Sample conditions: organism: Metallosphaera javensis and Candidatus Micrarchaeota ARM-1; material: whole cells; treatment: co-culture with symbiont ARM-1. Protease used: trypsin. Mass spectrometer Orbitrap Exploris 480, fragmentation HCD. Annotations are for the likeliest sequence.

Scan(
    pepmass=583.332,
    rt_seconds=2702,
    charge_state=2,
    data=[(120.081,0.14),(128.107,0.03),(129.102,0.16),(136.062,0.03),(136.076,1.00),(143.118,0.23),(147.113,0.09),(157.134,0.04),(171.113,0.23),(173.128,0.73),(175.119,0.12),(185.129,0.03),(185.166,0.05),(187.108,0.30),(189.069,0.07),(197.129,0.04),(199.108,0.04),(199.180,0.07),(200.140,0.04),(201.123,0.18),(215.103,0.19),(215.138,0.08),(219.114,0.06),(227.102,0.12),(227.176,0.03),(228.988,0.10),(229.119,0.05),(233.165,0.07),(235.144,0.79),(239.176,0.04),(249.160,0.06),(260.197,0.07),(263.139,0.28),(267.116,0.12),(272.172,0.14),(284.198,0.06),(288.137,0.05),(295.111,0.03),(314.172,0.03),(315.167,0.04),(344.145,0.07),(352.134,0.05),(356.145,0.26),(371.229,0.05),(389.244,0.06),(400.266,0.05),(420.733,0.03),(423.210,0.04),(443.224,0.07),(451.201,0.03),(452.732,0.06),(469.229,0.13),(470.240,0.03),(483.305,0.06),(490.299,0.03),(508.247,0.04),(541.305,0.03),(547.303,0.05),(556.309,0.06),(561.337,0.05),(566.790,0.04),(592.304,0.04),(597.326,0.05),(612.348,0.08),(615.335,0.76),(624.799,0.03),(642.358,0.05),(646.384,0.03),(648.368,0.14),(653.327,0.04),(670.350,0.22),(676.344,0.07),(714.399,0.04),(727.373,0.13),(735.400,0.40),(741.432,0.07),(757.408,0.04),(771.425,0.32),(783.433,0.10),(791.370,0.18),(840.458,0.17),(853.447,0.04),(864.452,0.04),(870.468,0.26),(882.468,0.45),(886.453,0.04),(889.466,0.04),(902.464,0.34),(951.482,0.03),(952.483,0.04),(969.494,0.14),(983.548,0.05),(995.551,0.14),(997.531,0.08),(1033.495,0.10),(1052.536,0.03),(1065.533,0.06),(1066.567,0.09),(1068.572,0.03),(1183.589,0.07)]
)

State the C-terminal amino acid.
Residue: arginine (R).

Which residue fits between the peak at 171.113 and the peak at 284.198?
The interval measures 113.085 and matches leucine or isoleucine (L/I), residue mass 113.084.

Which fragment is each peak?
y8 at 882.468, y7 at 735.400, b2 at 171.113, a2 at 143.118, immonium F at 120.081, y6 at 648.368, y9 at 995.551, y1 at 175.119, b3 at 284.198, y5 at 561.337, y8-H2O at 864.452, y4 at 490.299

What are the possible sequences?
VAIFSSATITR [99%]